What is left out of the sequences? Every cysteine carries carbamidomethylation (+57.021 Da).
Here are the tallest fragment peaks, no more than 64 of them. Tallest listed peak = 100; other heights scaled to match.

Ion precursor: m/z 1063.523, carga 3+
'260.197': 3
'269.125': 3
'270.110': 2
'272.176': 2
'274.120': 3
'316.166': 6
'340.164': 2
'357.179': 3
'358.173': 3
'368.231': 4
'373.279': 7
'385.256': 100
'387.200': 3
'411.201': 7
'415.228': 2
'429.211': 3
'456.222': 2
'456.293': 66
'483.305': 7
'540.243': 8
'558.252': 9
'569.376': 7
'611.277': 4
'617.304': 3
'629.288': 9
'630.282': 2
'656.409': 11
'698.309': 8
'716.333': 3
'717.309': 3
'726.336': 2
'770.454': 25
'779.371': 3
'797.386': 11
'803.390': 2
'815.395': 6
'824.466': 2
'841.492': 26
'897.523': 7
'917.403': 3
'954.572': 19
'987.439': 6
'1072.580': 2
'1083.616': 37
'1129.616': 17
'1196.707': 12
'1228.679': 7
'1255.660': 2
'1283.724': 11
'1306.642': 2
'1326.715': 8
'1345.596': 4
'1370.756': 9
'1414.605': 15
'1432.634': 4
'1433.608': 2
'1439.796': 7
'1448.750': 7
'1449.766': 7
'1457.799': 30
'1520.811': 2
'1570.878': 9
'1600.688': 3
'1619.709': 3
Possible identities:
* AAGGTAEASVGDATDASWISSSIELANSLAPLR (probable, 90%)
Modified residues: none | Chemical formula: C135H218N38O51 | Monoisotopic mass: 3187.5633 Da | Matched intensity: 79% | Bond coverage: 21 of 32 | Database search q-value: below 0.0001 | Precursor neutral mass: 3187.547 Da
Fragment ions: {"y3": 385.256, "y4": 456.293, "y5": 569.376, "y6": 656.409, "y7": 770.454, "y8": 841.492, "y9": 954.572, "y10": 1083.616, "y11": 1196.707, "y12": 1283.724, "y13": 1370.756, "y14": 1457.799, "y15": 1570.878, "b5": 358.173, "b6": 429.211, "b7": 558.252, "b8": 629.288, "b10": 815.395, "b12": 987.439, "b16": 1345.596, "b17": 1432.634, "y3-NH3": 368.231, "y8-NH3": 824.466, "y14-H2O": 1439.796, "b5-H2O": 340.164, "b6-H2O": 411.201, "b7-H2O": 540.243, "b8-H2O": 611.277, "b9-H2O": 698.309, "b10-H2O": 797.386, "b17-H2O": 1414.605, "b18-H2O": 1600.688, "internal SW": 274.120}
Probably co-isolated: RLNVPFAVADATALTEAGYVGEDVENILLK, charge 3, m/z 1063.57; its peaks: y2 260.197, y3 373.279, b4 483.305, y10 1129.616, y11 1228.679, b13 1326.715

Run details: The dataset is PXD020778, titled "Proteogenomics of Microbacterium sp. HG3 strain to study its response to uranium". Source organism: Microbacterium sp. Peptides were generated by digestion with trypsin. Spectrometer: Q Exactive HF.